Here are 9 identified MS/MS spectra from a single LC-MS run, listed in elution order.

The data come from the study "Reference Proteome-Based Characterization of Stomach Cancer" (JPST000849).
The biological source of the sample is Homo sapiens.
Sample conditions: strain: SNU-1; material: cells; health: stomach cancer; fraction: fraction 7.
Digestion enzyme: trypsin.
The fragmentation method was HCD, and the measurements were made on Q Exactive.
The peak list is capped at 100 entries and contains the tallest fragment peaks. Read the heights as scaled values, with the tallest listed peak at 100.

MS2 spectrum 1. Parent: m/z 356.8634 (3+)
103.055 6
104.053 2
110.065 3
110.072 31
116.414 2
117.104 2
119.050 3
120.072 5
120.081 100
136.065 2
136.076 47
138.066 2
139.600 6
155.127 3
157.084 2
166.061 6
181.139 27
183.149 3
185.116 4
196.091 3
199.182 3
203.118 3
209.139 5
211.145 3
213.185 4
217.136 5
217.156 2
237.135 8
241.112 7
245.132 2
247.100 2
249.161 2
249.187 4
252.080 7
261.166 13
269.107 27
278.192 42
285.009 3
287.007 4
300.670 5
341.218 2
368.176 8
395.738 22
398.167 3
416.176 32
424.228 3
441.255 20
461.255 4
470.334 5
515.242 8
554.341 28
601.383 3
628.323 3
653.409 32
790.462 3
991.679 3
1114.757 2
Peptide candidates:
#1 FMHVLYPR[+6.0201]: 99%
Intensity explained: 82%
Backbone bonds with an ion: 7 of 7
Source protein: Protein YIPF6 (YIPF6, Q96EC8)
Neutral mass: 1067.568 Da
Peak annotations:
- 104.053: Imm-M
- 110.072: Imm-H
- 120.081: Imm-F
- 136.076: Imm-Y
- 139.600: y2++
- 181.139: y1
- 209.139: int(HV-CO)
- 237.135: int(HV)
- 241.112: int(MH-CO)
- 261.166: y2-NH3
- 269.107: int(MH)
- 278.192: y2
- 368.176: int(MHV)
- 395.738: y6++
- 398.167: b3-H2O
- 416.176: b3
- 424.228: y3-NH3
- 441.255: y3
- 461.255: y7++
- 515.242: b4
- 554.341: y4
- 628.323: b5
- 653.409: y5
- 790.462: y6

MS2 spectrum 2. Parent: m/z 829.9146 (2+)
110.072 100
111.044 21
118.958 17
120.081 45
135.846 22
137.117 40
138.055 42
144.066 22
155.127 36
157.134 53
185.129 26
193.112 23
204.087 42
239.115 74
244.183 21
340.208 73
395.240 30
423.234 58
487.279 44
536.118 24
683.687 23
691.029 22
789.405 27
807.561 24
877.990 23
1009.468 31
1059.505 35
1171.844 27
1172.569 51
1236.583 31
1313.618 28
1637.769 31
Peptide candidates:
#1 AITHLNNNFM[+15.9949]FGQK[+8.0142]: 85%
Intensity explained: 62%
Backbone bonds with an ion: 6 of 13
Source protein: Heterogeneous nuclear ribonucleoprotein L (HNRNPL, P14866)
Neutral mass: 1657.815 Da
Peak annotations:
- 110.072: Imm-H
- 120.081: Imm-F
- 137.117: y1-H2O
- 155.127: y1
- 157.134: a2
- 185.129: b2
- 239.115: int(TH)
- 340.208: y3
- 395.240: a4
- 423.234: b4
- 487.279: y4
- 1009.468: y8
- 1059.505: y9-CH4SO
- 1172.569: b10
- 1236.583: y10

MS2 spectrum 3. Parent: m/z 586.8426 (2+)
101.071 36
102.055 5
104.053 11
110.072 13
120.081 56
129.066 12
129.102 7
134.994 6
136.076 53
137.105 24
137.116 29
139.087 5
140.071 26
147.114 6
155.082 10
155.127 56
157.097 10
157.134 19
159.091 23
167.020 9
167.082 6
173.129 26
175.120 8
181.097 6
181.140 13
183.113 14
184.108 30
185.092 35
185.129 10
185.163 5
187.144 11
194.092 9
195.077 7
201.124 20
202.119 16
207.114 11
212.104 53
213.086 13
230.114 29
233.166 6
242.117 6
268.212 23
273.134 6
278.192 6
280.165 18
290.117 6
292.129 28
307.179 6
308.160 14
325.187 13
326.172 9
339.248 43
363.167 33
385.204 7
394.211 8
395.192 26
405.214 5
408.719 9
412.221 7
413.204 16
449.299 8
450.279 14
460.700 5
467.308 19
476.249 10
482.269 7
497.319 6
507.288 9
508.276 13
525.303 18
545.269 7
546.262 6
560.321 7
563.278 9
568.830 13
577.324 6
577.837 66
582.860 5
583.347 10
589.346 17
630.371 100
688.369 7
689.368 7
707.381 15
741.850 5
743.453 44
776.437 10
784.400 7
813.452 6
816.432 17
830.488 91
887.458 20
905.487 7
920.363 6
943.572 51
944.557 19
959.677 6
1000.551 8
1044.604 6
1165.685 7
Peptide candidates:
#1 QTLSIYQALK[+8.0142]: 99%
Intensity explained: 60%
Backbone bonds with an ion: 8 of 9
Source protein: Plectin (PLEC, Q15149)
Neutral mass: 1171.671 Da
Peak annotations:
- 101.071: a1
- 136.076: Imm-Y
- 137.116: y1-H2O
- 155.127: y1
- 157.134: int(AL-CO)
- 173.129: int(LS-CO)
- 183.113: int(LS-H2O)
- 185.129: int(AL)
- 201.124: int(LS)
- 202.119: a2
- 212.104: b2-H2O
- 213.086: b2-NH3
- 230.114: b2
- 268.212: y2
- 292.129: int(YQ)
- 307.179: y5-NH3++
- 325.187: b3-H2O
- 326.172: b3-NH3
- 339.248: y3
- 363.167: int(YQA)
- 405.214: int(IYQ)
- 412.221: b4-H2O
- 413.204: b4-NH3
- 449.299: y4-H2O
- 450.279: y4-NH3
- 467.308: y4
- 476.249: int(IYQA)
- 525.303: b5-H2O
- 577.837: p-H2O++
- 630.371: y5
- 688.369: b6-H2O
- 743.453: y6
- 816.432: b7-H2O
- 830.488: y7
- 887.458: b8-H2O
- 943.572: y8
- 1000.551: b9-H2O

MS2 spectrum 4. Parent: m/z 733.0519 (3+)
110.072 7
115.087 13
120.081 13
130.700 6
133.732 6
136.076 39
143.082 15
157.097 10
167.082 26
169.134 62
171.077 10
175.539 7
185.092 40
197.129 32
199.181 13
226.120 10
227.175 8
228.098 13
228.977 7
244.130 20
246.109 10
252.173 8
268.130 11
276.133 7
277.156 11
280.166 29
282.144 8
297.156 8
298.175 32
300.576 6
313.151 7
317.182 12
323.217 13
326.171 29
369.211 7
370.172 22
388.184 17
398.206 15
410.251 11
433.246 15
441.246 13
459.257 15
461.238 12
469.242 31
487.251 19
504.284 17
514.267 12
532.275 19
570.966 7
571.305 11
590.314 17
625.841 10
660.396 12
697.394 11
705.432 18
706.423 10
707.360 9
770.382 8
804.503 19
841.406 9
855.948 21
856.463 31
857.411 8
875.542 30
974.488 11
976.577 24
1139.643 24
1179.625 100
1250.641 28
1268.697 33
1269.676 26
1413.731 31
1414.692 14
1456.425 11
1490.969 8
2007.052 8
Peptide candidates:
#1 AATSGVPSIYAPSTYAHLSPAK[+8.0142]: 90%
Intensity explained: 45%
Backbone bonds with an ion: 10 of 21
Source protein: Lipolysis-stimulated lipoprotein receptor (LSR, Q86X29)
Neutral mass: 2196.134 Da
Peak annotations:
- 110.072: Imm-H
- 115.087: a2
- 136.076: Imm-Y
- 143.082: b2
- 226.120: b3-H2O
- 228.098: int(TSG-H2O)
- 244.130: b3
- 246.109: int(TSG)
- 280.166: int(PSI-H2O)
- 298.175: int(PSI)
- 313.151: b4-H2O
- 323.217: y3
- 369.211: int(LSPA)
- 370.172: b5-H2O
- 388.184: b5
- 410.251: y4
- 459.257: a6
- 461.238: int(PSIY)
- 469.242: b6-H2O
- 487.251: b6
- 532.275: int(PSIYA)
- 590.314: y11++
- 625.841: y12++
- 660.396: y6
- 707.360: y13++
- 855.948: y16++
- 1179.625: y11
- 1250.641: y12
- 1413.731: y13

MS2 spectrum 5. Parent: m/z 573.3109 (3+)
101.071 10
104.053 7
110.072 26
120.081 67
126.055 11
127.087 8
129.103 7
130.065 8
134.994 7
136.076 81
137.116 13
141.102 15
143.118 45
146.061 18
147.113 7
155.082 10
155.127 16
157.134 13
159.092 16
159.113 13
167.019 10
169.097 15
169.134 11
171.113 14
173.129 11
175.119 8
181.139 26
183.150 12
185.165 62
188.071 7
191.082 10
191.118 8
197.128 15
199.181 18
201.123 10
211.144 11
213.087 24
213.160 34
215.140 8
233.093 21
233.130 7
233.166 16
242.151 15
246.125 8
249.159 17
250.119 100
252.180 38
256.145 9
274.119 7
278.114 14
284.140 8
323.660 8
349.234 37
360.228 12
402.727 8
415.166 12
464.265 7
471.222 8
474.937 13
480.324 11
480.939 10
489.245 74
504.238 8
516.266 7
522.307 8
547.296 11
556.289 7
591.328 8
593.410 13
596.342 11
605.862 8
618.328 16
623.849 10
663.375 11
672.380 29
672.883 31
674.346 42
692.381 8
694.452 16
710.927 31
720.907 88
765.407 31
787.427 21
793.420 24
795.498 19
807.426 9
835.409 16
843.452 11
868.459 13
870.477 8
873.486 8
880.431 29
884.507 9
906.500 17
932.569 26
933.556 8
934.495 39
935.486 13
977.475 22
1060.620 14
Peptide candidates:
#1 NYPPWQHTTLSVLR[+6.0201]: 99%
Intensity explained: 30%
Backbone bonds with an ion: 10 of 13
Source protein: Leucine--tRNA ligase, cytoplasmic (LARS1, Q9P2J5)
Neutral mass: 1716.911 Da
Peak annotations:
- 101.071: Imm-Q
- 110.072: Imm-H
- 136.076: Imm-Y
- 159.092: Imm-W
- 181.139: y1
- 250.119: a2
- 278.114: b2
- 480.324: y4
- 480.939: y12+++
- 522.307: y9-NH3++
- 593.410: y5
- 623.849: y10++
- 663.375: y11-H2O++
- 672.380: y11++
- 672.883: y11++ iso1
- 694.452: y6
- 720.907: y12++
- 795.498: y7
- 932.569: y8
- 1060.620: y9

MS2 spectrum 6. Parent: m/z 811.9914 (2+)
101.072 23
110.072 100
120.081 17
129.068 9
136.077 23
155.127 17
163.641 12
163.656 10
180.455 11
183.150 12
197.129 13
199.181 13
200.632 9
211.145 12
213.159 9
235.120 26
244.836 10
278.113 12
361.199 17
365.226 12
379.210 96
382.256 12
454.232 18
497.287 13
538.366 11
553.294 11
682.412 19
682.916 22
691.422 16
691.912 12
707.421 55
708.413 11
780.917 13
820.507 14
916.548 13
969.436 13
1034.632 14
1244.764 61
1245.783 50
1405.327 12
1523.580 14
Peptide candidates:
#1 LQHPLTILPIDQVK[+8.0142]: 99%
Intensity explained: 65%
Backbone bonds with an ion: 8 of 13
Source protein: Protein sprouty homolog 4 (SPRY4, Q9C004)
Neutral mass: 1621.968 Da
Peak annotations:
- 101.072: Imm-Q
- 110.072: Imm-H
- 155.127: y1
- 183.150: int(PL-CO)
- 211.145: int(PL)
- 235.120: int(HP)
- 361.199: b3-H2O
- 365.226: y3-NH3
- 379.210: b3
- 382.256: y3
- 454.232: int(PIDQ)
- 497.287: y4
- 682.412: y12-H2O++
- 682.916: y12-NH3++
- 691.422: y12++
- 707.421: y6
- 820.507: y7
- 1034.632: y9
- 1244.764: y11

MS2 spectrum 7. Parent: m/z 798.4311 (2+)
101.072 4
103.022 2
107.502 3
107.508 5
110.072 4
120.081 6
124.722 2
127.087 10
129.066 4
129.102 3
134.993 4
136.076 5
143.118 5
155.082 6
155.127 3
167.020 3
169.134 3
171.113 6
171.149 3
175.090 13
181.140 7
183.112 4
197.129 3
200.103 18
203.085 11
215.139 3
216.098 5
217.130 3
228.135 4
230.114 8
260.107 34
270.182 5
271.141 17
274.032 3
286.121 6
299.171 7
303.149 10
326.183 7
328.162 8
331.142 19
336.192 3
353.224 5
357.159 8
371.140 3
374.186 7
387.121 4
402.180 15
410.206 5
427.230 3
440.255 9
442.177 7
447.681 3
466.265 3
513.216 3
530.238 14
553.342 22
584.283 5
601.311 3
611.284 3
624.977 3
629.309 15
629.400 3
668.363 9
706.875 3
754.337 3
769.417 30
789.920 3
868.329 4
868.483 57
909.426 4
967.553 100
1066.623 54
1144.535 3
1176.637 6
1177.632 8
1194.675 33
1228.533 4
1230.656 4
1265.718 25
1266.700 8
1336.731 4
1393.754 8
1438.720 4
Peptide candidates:
#1 AMGAAQVVVTDLSATR[+6.0201]: 99%
Intensity explained: 71%
Backbone bonds with an ion: 13 of 15
Source protein: Sorbitol dehydrogenase (SORD, Q00796)
Neutral mass: 1594.848 Da
Peak annotations:
- 101.072: Imm-Q
- 129.066: int(GA)
- 175.090: a2
- 181.140: y1
- 200.103: int(AQ)
- 203.085: b2
- 228.135: int(QV)
- 260.107: b3
- 271.141: int(AAQ)
- 299.171: int(AQV)
- 303.149: a4
- 328.162: int(GAAQ)
- 331.142: b4
- 336.192: y3-NH3
- 353.224: y3
- 374.186: a5
- 402.180: b5
- 440.255: y4
- 513.216: b6-NH3
- 530.238: b6
- 553.342: y5
- 601.311: a7
- 629.309: b7
- 668.363: y6
- 769.417: y7
- 789.920: p-NH3++
- 868.483: y8
- 967.553: y9
- 1066.623: y10
- 1194.675: y11
- 1265.718: y12

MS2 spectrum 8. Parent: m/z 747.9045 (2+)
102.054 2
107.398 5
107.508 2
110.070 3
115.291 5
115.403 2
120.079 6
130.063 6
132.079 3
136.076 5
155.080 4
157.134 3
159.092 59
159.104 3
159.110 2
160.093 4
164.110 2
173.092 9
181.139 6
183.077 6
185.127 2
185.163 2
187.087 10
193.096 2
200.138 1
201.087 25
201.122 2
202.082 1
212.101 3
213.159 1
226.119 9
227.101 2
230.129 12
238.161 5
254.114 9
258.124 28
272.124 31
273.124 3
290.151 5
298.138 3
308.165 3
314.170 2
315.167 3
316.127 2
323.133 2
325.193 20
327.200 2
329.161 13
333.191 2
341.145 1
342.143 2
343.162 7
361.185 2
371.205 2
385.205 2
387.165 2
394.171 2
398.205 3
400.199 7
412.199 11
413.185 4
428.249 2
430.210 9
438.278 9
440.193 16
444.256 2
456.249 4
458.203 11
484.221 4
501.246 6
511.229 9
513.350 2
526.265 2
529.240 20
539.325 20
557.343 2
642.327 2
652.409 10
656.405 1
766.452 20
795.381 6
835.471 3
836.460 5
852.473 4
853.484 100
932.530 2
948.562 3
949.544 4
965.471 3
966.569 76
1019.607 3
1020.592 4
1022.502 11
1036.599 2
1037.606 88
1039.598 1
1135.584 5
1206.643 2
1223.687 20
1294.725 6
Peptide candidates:
#1 EAAWAISNLTISGR[+6.0201]: 99%
Intensity explained: 78%
Backbone bonds with an ion: 12 of 13
Neutral mass: 1493.794 Da
Peak annotations:
- 102.054: a1
- 157.134: int(AI-CO)
- 159.092: Imm-W
- 160.093: Imm-W iso1
- 164.110: y1-NH3
- 173.092: a2
- 181.139: y1
- 183.077: b2-H2O
- 185.127: int(AI)
- 201.087: b2
- 201.122: int(IS)
- 202.082: int(SN)
- 230.129: int(AW-CO)
- 238.161: y2
- 254.114: b3-H2O
- 258.124: int(AW)
- 272.124: b3
- 308.165: y3-NH3
- 315.167: int(ISN)
- 325.193: y3
- 329.161: int(AAW)
- 371.205: int(WAI)
- 400.199: int(AAWA)
- 428.249: int(ISNL)
- 430.210: a4
- 438.278: y4
- 440.193: b4-H2O
- 458.203: b4
- 501.246: a5
- 511.229: b5-H2O
- 529.240: b5
- 539.325: y5
- 642.327: b6
- 652.409: y6
- 766.452: y7
- 835.471: y8-H2O
- 836.460: y8-NH3
- 853.484: y8
- 948.562: y9-H2O
- 949.544: y9-NH3
- 966.569: y9
- 1037.606: y10
- 1223.687: y11
- 1294.725: y12

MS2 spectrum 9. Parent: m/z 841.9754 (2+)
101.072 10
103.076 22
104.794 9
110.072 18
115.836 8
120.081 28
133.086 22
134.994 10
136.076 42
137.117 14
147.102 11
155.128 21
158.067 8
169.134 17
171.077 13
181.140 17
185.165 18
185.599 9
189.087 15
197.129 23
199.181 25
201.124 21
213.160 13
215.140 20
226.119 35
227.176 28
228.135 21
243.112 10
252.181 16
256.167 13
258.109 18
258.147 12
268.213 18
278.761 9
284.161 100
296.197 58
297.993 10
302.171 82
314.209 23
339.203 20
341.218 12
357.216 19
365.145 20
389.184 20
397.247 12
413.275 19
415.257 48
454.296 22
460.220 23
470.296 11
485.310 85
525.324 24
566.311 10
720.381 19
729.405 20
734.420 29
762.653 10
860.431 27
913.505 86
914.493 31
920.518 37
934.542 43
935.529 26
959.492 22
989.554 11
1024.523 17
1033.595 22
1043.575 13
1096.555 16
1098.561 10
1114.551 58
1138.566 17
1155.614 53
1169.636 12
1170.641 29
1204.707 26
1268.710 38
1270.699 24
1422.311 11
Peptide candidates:
#1 STLLINQPQYAWLK[+8.0142]: 99%
Intensity explained: 36%
Backbone bonds with an ion: 9 of 13
Source protein: Alpha-aminoadipic semialdehyde dehydrogenase (ALDH7A1, P49419)
Neutral mass: 1681.936 Da
Peak annotations:
- 101.072: Imm-Q
- 136.076: Imm-Y
- 137.117: y1-H2O
- 155.128: y1
- 171.077: b2-H2O
- 189.087: b2
- 268.213: y2
- 284.161: b3-H2O
- 302.171: b3
- 341.218: int(LIN)
- 389.184: int(PQY)
- 397.247: b4-H2O
- 415.257: b4
- 454.296: y3
- 460.220: int(PQYA)
- 525.324: y4
- 913.505: y7
- 1024.523: y8-NH3
- 1138.566: y9-NH3
- 1155.614: y9
- 1268.710: y10